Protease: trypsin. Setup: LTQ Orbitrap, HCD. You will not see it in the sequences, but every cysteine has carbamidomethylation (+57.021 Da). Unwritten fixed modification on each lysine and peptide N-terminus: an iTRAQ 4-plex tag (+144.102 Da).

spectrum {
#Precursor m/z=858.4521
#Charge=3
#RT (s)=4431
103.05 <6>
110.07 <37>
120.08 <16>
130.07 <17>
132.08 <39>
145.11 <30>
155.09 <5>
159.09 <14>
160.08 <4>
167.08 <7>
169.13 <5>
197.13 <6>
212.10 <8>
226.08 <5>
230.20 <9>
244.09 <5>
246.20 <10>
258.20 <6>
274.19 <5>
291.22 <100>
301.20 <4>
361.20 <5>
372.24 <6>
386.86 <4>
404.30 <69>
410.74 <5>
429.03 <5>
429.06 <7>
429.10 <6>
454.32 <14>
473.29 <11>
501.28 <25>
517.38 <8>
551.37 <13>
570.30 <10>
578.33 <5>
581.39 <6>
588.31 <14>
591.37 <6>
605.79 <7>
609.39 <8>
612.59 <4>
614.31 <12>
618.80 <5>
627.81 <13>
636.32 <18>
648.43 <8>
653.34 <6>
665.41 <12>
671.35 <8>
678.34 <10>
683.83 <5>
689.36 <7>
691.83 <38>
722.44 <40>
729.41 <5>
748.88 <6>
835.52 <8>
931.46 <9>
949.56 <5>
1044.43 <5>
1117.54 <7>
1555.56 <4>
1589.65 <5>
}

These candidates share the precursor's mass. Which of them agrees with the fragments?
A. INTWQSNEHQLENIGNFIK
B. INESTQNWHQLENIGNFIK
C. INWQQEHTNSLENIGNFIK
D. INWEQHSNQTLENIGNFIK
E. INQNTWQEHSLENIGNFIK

Select B (INESTQNWHQLENIGNFIK). Number of matched b and y ions: 13 for A, 16 for B, 10 for C, 10 for D and 10 for E.

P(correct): 0.99
Peak annotations:
110.07	immonium H
120.08	immonium F
159.09	immonium W
226.08	internal-NE-H2O
230.20	a1
244.09	internal-NE
258.20	b1
274.19	y1-NH3
291.22	y1
372.24	b2
404.30	y2
473.29	a3
501.28	b3
551.37	y3
570.30	b4-H2O
588.31	b4
618.80	b9-H2O++
627.81	b9++
665.41	y4
671.35	b5-H2O
689.36	b5
691.83	b10++
722.44	y5
835.52	y6
931.46	b7
949.56	y7
1117.54	b8